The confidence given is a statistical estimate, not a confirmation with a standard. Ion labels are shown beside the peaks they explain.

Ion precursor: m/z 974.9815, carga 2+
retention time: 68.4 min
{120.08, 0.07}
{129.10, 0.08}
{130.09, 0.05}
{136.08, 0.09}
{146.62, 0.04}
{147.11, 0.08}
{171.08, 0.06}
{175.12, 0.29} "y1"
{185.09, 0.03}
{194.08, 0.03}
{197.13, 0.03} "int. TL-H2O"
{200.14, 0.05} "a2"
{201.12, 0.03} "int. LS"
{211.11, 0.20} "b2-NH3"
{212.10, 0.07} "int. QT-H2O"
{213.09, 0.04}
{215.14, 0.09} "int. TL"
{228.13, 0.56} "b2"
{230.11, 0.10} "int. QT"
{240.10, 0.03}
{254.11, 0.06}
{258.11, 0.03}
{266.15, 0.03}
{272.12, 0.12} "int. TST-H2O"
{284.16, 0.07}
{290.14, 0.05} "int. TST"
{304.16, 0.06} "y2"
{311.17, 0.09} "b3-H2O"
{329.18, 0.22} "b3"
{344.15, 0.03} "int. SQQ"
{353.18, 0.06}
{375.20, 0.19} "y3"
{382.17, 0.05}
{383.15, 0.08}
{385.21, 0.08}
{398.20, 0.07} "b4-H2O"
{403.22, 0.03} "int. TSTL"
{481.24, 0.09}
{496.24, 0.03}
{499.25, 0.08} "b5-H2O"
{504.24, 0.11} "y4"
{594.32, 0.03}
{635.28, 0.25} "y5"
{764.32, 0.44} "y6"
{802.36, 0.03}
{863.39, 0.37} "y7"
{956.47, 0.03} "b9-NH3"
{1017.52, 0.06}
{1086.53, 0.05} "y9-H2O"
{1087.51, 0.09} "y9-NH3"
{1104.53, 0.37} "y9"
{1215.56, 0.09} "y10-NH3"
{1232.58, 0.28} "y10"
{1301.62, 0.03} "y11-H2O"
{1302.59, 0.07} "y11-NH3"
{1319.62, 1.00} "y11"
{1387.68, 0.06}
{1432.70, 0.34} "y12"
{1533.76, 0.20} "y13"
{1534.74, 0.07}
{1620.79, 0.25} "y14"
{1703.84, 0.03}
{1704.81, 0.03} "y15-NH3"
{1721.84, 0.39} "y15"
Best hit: VQTSTLSQQLVEMEAER - 99%
Bonds covered: 14 of 16 | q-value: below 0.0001 | From protein: Rootletin (Crocc, Q8CJ40) | Location: 1523-1539 | Organism: Mus musculus | Measured neutral mass: 1947.948 Da | Residues whose order the peaks leave open: V1-Q2, Q9-L10

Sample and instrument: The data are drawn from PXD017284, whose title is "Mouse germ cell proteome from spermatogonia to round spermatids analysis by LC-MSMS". In terms of species, the sample is from Mus musculus. Experimental condition: material: male germ cells; fraction: fraction 1. Digestion of the proteins employed trypsin. The mass spectrometer used was Q Exactive HF, with HCD as the fragmentation method.